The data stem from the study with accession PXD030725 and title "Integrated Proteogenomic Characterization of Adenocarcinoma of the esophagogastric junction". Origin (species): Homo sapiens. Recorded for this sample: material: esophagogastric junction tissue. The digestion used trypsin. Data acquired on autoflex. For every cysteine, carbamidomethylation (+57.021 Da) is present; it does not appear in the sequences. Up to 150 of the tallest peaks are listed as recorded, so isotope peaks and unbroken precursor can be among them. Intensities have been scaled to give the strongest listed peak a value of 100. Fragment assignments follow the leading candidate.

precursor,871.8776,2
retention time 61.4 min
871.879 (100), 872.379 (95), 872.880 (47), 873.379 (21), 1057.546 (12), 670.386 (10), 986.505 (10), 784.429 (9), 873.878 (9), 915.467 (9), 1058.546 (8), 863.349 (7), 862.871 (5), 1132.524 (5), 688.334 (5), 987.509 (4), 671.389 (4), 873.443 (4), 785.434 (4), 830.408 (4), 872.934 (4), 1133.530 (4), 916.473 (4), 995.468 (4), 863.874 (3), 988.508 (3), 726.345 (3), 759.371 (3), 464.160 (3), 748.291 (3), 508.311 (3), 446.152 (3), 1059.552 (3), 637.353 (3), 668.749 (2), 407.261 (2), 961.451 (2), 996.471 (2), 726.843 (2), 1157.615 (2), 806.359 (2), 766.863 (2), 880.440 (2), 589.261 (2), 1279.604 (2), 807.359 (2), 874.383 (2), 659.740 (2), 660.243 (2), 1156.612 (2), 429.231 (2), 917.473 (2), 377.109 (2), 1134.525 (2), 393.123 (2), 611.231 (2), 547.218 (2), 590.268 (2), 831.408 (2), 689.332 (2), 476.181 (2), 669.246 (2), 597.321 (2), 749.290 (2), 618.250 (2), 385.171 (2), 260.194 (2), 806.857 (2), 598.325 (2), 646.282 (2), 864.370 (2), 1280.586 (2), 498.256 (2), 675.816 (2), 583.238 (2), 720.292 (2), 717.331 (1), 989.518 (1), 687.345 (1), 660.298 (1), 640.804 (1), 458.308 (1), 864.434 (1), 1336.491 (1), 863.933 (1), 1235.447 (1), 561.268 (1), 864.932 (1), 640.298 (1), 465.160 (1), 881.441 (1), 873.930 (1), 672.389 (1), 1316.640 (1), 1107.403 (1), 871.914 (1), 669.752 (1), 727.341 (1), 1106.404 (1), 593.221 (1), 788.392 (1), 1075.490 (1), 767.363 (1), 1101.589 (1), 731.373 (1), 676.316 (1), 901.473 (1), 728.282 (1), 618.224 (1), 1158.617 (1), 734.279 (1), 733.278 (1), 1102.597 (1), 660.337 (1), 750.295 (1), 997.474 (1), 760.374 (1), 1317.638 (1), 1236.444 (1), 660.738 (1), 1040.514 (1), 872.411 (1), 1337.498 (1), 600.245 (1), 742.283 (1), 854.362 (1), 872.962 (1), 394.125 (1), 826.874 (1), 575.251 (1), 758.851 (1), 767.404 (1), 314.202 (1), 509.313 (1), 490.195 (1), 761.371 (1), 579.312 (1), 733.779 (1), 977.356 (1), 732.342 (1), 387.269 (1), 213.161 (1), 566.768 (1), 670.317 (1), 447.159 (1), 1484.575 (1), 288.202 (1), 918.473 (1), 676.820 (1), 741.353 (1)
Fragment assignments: 260.194 is y2 +LK; 407.261 is y3 +F; 508.311 is y4 +T; 637.353 is y5 +E; 880.440 is y7 +NE; 995.468 is y8 +D; 1132.524 is y9 +H; 566.768 is y9^2+; 1279.604 is y10 +F; 640.298 is y10^2+; 675.816 is y11^2+ +A; 726.345 is y12^2+ +T; 806.359 is y13^2+ +C; 393.123 is b3 +MCT; 464.160 is b4 +A; 611.231 is b5 +F; 748.291 is b6 +H; 977.356 is b8 +DN; 1106.404 is b9 +E; 1235.447 is b10 +E; 618.224 is b10^2+; 1336.491 is b11 +T; 668.749 is b11^2+; 742.283 is b12^2+ +F; 717.331 is y12-H2O^2+; 446.152 is b4-H2O; 593.221 is b5-H2O; 659.740 is b11-H2O^2+; 733.278 is b12-H2O^2+; 583.238 is a5; 720.292 is a6; 862.871 is parent-H2O^2+; 863.349 is parent-NH3^2+; 871.879 is parent^2+; 394.125 is b3 M+1; 447.159 is b4-H2O M+1; 465.160 is b4 M+1; 509.313 is y4 M+1; 640.804 is y10^2+ M+1; 660.243 is b11-H2O^2+ M+1; 660.738 is b11-H2O^2+ M+2; 669.246 is b11^2+ M+1; 669.752 is b11^2+ M+2; 676.316 is y11^2+ M+1; 676.820 is y11^2+ M+2; 726.843 is y12^2+ M+1; 727.341 is y12^2+ M+2; 733.779 is b12-H2O^2+ M+1; 734.279 is b12-H2O^2+ M+2; 749.290 is b6 M+1; 750.295 is b6 M+2; 806.857 is y13^2+ M+1; 807.359 is y13^2+ M+2; 872.379 is parent^2+ M+1; 872.880 is parent^2+ M+2; 873.379 is parent^2+ M+3; 881.441 is y7 M+1; 996.471 is y8 M+1; 997.474 is y8 M+2; 1107.403 is b9 M+1; 1133.530 is y9 M+1; 1134.525 is y9 M+2; 1236.444 is b10 M+1; 1337.498 is b11 M+1
Suggested sequence: MCTAFHDNEETFLK - 0.99
Mods: only the fixed ones; Elemental formula: C75H111N19O25S2; Explained intensity: 66%; Order not shown by the fragments: L13-K14